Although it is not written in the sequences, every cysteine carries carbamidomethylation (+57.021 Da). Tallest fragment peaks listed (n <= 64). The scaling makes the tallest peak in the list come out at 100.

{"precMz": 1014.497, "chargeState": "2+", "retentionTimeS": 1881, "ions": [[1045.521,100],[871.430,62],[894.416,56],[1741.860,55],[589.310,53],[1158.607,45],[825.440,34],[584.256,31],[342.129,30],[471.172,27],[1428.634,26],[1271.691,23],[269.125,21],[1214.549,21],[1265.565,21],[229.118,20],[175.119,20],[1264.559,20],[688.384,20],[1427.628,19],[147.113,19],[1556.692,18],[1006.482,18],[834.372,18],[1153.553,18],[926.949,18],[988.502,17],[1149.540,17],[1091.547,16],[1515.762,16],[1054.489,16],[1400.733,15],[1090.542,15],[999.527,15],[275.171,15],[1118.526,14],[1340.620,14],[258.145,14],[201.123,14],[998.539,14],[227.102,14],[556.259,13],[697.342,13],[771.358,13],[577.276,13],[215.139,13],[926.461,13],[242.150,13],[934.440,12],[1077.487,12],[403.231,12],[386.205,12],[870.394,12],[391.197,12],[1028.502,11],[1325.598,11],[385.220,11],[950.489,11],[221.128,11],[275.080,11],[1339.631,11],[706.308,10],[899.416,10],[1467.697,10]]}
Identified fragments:
mz,ion
147.11,y1 +K
275.17,y2 +Q
403.23,y3 +Q
589.31,y4 +W
688.38,y5 +V
825.44,y6 +H
988.50,y7 +Y
1045.52,y8 +G
1158.61,y9 +I
1271.69,y10 +L
1400.73,y11 +E
1515.76,y12 +D
1741.86,y14 +PE
871.43,y14++
870.39,b8
1340.62,b12
258.15,y2-NH3
385.22,y3-H2O
386.21,y3-NH3
1028.50,y8-NH3
926.46,y15-H2O++
926.95,y15-NH3++
269.13,b3-H2O
227.10,PE internal
342.13,PED internal
471.17,PEDE internal
584.26,PEDEL internal
697.34,PEDELI internal
Interpretation: ASQPEDELIGYHVWQQK - 99%
Mods: none
Calculated monoisotopic mass: 2026.9749 Da
Precursor neutral mass: 2026.979 Da

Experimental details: Taxonomy: Pocillopora acuta. Experimental condition: material: whole larvae (pool of 10); time: stage 4 settler. Digestion of the proteins employed trypsin. Mass spectrometer Q Exactive HF, fragmentation HCD.